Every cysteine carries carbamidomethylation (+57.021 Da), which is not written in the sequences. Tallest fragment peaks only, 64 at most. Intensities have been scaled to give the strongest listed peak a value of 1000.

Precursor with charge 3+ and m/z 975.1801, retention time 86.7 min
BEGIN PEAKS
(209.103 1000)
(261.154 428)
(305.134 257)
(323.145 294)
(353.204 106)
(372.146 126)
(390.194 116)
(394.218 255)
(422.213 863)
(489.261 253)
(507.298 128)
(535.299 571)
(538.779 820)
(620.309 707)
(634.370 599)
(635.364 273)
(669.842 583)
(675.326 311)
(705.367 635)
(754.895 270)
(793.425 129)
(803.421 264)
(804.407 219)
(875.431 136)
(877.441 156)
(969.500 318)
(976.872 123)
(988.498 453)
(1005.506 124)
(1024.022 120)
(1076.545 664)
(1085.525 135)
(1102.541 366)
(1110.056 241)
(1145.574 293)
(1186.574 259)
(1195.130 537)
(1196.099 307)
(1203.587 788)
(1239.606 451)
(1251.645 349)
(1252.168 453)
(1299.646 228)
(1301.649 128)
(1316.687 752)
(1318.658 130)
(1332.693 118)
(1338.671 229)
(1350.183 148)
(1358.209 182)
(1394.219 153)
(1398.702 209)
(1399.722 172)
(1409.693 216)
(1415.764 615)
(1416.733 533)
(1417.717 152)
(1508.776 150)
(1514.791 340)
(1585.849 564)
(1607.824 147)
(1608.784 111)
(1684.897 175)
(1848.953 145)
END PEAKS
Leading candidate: HANVIVAGDQAYVAVVLTNGQKGEVENK (confident)
PTMs: none
Formula: C127H207N37O42
Calculated mass: 2922.5199 Da
Error: -0.5 ppm
Intensity explained: 84%
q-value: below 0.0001
Protein's organism: Bacillus atrophaeus
Precursor neutral mass: 2922.518 Da
Peaks accounted for: 209.103: b2+; 422.213: b4+; 538.779: b11++; 1203.587: y11+; 1316.687: y12+; 620.309: b12++; 1076.545: b11+; 705.367: b14++; 1415.764: y13+; 634.370: b6+; 669.842: b13++; 535.299: b5+; 1585.849: y15+; 1195.130: y23++; 988.498: y9+; 1239.606: b12+; 261.154: y2+; 1102.541: y10+; 1251.645: y24++; 1514.791: y14+; 969.500: parent-NH3+++; 675.326: y6+; 323.145: b3+; 1145.574: y22++; 754.895: b15++; 803.421: y7+; 1186.574: y11-NH3+; 305.134: b3-H2O+; 394.218: a4+; 489.261: y4+; 1110.056: y21++; 1338.671: b13+; 1299.646: y12-NH3+; 1409.693: b14+; 1398.702: y13-NH3+; 1358.209: y26++; 1684.897: y16+; 877.441: b9+; 1508.776: b15+; 1607.824: b16+; 1085.525: y10-NH3+; 793.425: y15++; 507.298: a5+; 1005.506: b10+; 1024.022: y19++; 390.194: y3+; 353.204: b7++

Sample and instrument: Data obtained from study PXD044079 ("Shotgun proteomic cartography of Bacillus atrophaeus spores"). organism=Bacillus atrophaeus ATCC 9372. The sample: strain: ATCC 9372; material: spores; extract: SDS-PAGE single band, trypsin digest. Peptides were produced with trypsin as the protease. MS/MS acquired on Q Exactive HF.